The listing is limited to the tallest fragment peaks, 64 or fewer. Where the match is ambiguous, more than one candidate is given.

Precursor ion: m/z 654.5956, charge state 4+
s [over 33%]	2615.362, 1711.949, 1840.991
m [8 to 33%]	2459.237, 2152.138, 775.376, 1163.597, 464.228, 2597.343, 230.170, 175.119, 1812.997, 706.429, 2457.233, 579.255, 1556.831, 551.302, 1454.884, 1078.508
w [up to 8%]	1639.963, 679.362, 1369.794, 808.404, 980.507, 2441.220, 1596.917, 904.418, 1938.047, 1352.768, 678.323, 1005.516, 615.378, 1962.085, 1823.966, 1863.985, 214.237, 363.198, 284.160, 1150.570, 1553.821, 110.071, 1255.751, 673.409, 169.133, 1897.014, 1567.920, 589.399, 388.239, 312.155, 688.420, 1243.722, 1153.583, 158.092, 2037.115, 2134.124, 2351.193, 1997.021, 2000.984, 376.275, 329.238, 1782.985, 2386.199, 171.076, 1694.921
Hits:
1) [+229.1629]-TAGRPGK[+229.1629]ENINDEPVDMSAR - 99%
PTMs: a TMT 6/10/11-plex tag on the N-terminus and a TMT 6/10/11-plex tag on K7
Molecular formula: C103[13C]8H185N31[15N]2O37S
Calculated monoisotopic mass: 2614.3539 Da
Error: -0.2 ppm
Cleavages seen: 10 of 19
Precursor neutral mass: 2614.353 Da
Order not shown by the fragments: T1-R4, P5-E8, I10-N11, M17-A19
Matched peaks: y1 at 175.119, y4 at 464.228, y5 at 579.255, y6 at 678.323, y7 at 775.376, y8 at 904.418, y16 at 2000.984, b4 at 615.378, b8 at 1255.751, b9 at 1369.794, b11 at 1596.917, b12 at 1711.949, b13 at 1840.991, b14 at 1938.047, b15 at 2037.115, b16 at 2152.138, y1-NH3 at 158.092, b9-NH3 at 1352.768, b12-NH3 at 1694.921, b13-NH3 at 1823.966, b16-H2O at 2134.124, a13 at 1812.997, parent at 2615.362, internal-PVD at 312.155, cleaved tag at 230.170

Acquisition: The sample comes from Homo sapiens. Sample details: material: esophageal biopsy; multiplexed: Barrett's esophagus, paired adjacent normal and non-Barrett's control biopsies. Proteins were cut into peptides with trypsin. The instrument was Q Exactive HF-X. Note that fragments of known charge are reported as if singly charged.